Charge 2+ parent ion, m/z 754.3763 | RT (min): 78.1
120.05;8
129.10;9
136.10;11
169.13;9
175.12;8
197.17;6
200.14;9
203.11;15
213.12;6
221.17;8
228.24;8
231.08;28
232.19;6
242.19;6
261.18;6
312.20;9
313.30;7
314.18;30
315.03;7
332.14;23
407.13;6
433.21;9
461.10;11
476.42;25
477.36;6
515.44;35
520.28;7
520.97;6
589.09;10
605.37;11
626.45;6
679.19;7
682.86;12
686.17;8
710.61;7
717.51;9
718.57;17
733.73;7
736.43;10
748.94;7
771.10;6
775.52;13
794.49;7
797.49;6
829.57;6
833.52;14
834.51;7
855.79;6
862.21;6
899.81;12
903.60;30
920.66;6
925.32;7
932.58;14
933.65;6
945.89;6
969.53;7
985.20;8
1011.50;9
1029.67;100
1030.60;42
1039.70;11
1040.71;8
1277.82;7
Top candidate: TETFPVDLEPGFR
How sure: firm, 99%
Close rivals: none
Modified residues: none
Precursor mass error: +1.7 ppm
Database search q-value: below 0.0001
Protein match: Cysteine repeat modular protein B (TGRH88_015880, A0A7J6KC99)
Location: 4769-4781
Neutral mass: 1506.738 Da
Stretches of unproven order: T1-E2, P10-F12
Assignments: {"1029.67": "y9", "1030.60": "y9 M+1", "515.44": "y9(2+)", "903.60": "b8", "314.18": "b3-18", "231.08": "b2", "476.42": "y4", "332.14": "b3", "718.57": "y6", "203.11": "a2", "932.58": "y8", "833.52": "y7", "461.10": "b4-18", "605.37": "y5", "589.09": "y10(2+)", "1011.50": "y9-18", "120.05": "imm. F", "175.12": "y1", "834.51": "y7 M+1", "1277.82": "y11", "477.36": "y4 M+1", "933.65": "y8 M+1", "213.12": "b2-18"}

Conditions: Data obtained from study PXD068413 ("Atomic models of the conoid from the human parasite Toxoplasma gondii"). Organism: Toxoplasma gondii. Digested with trypsin. For these measurements the instrument was Orbitrap Eclipse. Fragment tolerance: 0.5 m/z.